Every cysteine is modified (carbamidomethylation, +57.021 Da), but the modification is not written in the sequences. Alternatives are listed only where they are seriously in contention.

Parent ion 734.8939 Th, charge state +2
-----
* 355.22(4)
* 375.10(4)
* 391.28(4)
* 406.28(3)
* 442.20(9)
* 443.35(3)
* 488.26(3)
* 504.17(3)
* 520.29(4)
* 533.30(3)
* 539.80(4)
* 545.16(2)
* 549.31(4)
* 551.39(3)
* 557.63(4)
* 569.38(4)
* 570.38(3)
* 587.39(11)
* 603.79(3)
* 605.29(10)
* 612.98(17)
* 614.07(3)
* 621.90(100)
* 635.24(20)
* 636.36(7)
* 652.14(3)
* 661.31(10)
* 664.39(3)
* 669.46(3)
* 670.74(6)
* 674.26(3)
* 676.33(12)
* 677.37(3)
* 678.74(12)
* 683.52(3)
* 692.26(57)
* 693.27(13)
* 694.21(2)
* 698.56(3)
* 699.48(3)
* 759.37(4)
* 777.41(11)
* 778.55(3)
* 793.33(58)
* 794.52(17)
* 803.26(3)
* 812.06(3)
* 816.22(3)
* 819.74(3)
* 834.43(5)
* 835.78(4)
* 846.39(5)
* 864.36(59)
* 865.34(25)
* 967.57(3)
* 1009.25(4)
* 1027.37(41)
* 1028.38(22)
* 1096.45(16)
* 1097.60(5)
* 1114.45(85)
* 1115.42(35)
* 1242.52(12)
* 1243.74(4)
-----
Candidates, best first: {"LLKSYATGPYARE": "99%"}
PTMs: none
Chemical formula: C67H105N17O20
Mass error: +0.7 ppm
Matched intensity: 87%
Cleavages seen: 10 of 12
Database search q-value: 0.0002
From protein: 26S proteasome regulatory subunit 7 homolog (rpt1, O42931)
Protein positions: 34-46
Protein's organism: Schizosaccharomyces pombe
Measured neutral mass: 1467.773 Da
Order taken from the database: P9-Y10, A11-R12
What each peak is:
-----
* 355.22(4) [b(3)]
* 375.10(4) [y(3)]
* 391.28(4) [unassigned]
* 406.28(3) [unassigned]
* 442.20(9) [b(4)]
* 443.35(3) [b(4) M+1]
* 488.26(3) [unassigned]
* 504.17(3) [unassigned]
* 520.29(4) [unassigned]
* 533.30(3) [unassigned]
* 539.80(4) [unassigned]
* 545.16(2) [unassigned]
* 549.31(4) [unassigned]
* 551.39(3) [unassigned]
* 557.63(4) [unassigned]
* 569.38(4) [unassigned]
* 570.38(3) [unassigned]
* 587.39(11) [b(5)-H2O]
* 603.79(3) [unassigned]
* 605.29(10) [b(5)]
* 612.98(17) [y(11)-H2O^2]
* 614.07(3) [unassigned]
* 621.90(100) [y(11)^2]
* 635.24(20) [y(5)]
* 636.36(7) [y(5) M+1]
* 652.14(3) [unassigned]
* 661.31(10) [b(12)^2]
* 664.39(3) [unassigned]
* 669.46(3) [unassigned]
* 670.74(6) [unassigned]
* 674.26(3) [y(6)-H2O]
* 676.33(12) [b(6)]
* 677.37(3) [b(6) M+1]
* 678.74(12) [y(12)^2]
* 683.52(3) [unassigned]
* 692.26(57) [y(6)]
* 693.27(13) [y(6) M+1]
* 694.21(2) [unassigned]
* 698.56(3) [unassigned]
* 699.48(3) [unassigned]
* 759.37(4) [b(7)-H2O]
* 777.41(11) [b(7)]
* 778.55(3) [b(7) M+1]
* 793.33(58) [y(7)]
* 794.52(17) [y(7) M+1]
* 803.26(3) [unassigned]
* 812.06(3) [unassigned]
* 816.22(3) [unassigned]
* 819.74(3) [unassigned]
* 834.43(5) [b(8)]
* 835.78(4) [unassigned]
* 846.39(5) [y(8)-H2O]
* 864.36(59) [y(8)]
* 865.34(25) [y(8) M+1]
* 967.57(3) [unassigned]
* 1009.25(4) [unassigned]
* 1027.37(41) [y(9)]
* 1028.38(22) [y(9) M+1]
* 1096.45(16) [y(10)-H2O]
* 1097.60(5) [y(10)-H2O M+1]
* 1114.45(85) [y(10)]
* 1115.42(35) [y(10) M+1]
* 1242.52(12) [y(11)]
* 1243.74(4) [unassigned]
-----

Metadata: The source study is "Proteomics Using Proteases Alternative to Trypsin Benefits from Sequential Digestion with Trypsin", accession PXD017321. The sample was obtained from Schizosaccharomyces pombe OY26. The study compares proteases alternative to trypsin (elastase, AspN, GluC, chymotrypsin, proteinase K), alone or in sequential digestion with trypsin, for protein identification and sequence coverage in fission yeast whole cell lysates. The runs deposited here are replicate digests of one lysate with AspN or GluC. Sample details: strain: oy26; material: whole cell lysate; extract: in-gel digest with GluC. The protein sample was treated with Glu-C for digestion. Run on LTQ Orbitrap Elite, fragmented with CID. Expect fragment mass errors of up to 0.5 m/z.